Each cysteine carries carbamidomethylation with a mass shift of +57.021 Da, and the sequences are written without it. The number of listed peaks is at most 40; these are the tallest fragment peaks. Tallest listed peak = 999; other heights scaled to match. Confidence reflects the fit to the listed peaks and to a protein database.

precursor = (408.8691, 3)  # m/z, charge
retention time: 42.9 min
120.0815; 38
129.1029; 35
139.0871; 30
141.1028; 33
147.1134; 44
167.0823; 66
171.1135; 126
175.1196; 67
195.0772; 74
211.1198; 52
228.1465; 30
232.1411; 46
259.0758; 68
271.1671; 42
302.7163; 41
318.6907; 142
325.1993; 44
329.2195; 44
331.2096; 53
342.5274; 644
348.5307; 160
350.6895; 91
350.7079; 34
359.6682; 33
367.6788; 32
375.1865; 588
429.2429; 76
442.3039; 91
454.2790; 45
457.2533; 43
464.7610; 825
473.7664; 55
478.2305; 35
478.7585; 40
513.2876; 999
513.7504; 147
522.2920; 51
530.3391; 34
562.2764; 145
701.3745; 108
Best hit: TPARPFGS[+79.9663]VGR
Estimated probability: 99%
Mods: phosphorylation on S8; Elemental formula: C50H82N17O17P; Theoretical neutral mass: 1223.5812 Da; Error: +3.5 ppm; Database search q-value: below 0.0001; Residues the ladder does not order: R4-S8
Fragment matches: y(10)-H3PO4++ (513.29) | y(9)-H3PO4++ (464.76) | y(10)+++ (375.19) | y(9)++ (513.75) | y(10)++ (562.28) | a(2) (171.11) | y(7)-H3PO4 (701.37) | y(8)-H3PO4++ (429.24) | y(1) (175.12) | y(3) (331.21) | y(2) (232.14) | int. PAR (325.20) | y(5)-H3PO4 (457.25) | F immonium (120.08) | y(8)++ (478.23) | int. AR (228.15)

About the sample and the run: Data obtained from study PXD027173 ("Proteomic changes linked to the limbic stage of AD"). This one is from Homo sapiens. The sample: material: brain tissue, perirhinal cortex; clinical group: Alzheimer's disease (Braak stage III-IV); extract: Fe(III)-IMAC phosphopeptide enrichment. Proteins were subjected to digestion with trypsin. Mass spectrometer Q Exactive HF, fragmentation HCD.